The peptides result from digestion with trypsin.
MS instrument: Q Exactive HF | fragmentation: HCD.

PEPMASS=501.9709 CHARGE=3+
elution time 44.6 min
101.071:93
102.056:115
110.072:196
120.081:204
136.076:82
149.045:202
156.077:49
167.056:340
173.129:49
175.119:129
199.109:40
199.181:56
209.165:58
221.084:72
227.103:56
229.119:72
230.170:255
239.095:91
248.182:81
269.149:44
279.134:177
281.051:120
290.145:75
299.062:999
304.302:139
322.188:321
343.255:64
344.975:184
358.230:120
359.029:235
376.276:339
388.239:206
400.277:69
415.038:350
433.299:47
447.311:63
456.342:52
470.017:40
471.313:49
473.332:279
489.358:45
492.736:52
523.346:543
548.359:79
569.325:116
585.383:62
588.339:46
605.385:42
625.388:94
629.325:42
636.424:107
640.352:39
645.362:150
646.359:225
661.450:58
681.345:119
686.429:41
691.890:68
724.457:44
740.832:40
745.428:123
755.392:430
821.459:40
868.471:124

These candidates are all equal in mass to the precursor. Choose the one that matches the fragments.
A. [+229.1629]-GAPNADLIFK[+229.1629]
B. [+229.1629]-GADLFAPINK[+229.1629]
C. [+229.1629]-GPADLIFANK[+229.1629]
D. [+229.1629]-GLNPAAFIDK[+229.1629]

A - [+229.1629]-GAPNADLIFK[+229.1629].

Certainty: 0.99
Explained peaks: 120.081 imm(F) | 230.170 intact tag | 358.230 b2 | 376.276 y1 | 523.346 y2 | 569.325 b4 | 636.424 y3 | 640.352 b5 | 755.392 b6 | 868.471 b7